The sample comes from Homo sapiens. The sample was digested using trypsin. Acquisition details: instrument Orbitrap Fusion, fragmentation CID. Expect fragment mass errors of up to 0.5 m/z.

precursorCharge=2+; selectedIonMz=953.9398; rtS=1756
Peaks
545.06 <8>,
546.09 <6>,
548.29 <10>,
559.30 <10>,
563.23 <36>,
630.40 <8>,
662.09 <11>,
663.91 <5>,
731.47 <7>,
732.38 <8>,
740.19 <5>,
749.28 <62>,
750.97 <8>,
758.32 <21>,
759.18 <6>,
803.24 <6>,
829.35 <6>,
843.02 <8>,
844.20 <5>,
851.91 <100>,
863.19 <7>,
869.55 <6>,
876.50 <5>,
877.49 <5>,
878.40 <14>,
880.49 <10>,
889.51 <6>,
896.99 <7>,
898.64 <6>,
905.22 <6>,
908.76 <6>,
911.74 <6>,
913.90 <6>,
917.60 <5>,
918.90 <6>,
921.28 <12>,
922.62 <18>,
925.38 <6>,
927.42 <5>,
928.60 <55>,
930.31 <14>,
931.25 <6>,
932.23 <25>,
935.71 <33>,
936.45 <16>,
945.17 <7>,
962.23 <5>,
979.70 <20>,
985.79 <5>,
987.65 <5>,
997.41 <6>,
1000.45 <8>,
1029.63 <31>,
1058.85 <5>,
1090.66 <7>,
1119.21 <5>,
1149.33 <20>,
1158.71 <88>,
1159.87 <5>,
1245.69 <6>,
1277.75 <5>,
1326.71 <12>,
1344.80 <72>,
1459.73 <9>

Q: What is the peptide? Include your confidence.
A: {"[TMT6plex]-AEEAQK[Acetyl]TESVDNEGE": "99%"}

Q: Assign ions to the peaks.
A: 851.91 = b13++, 1158.71 = b8+, 1344.80 = b10+, 749.28 = y7+, 928.60 = b6+, 563.23 = y5+, 1029.63 = b7+, 758.32 = b5+, 1149.33 = y10+, 979.70 = y9+, 878.40 = y8+, 1326.71 = b10-H2O+, 662.09 = y6+, 559.30 = b3+, 880.49 = b14++, 1459.73 = b11+, 732.38 = y7-NH3+, 630.40 = b4+, 731.47 = y7-H2O+, 1245.69 = b9+, 759.18 = b5+ isotope, 1159.87 = b8+ isotope, 1277.75 = y11+

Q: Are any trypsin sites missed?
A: None were missed.

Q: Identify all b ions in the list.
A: b3, b4, b5, b6, b7, b8, b9, b10, b11, b13 and b14.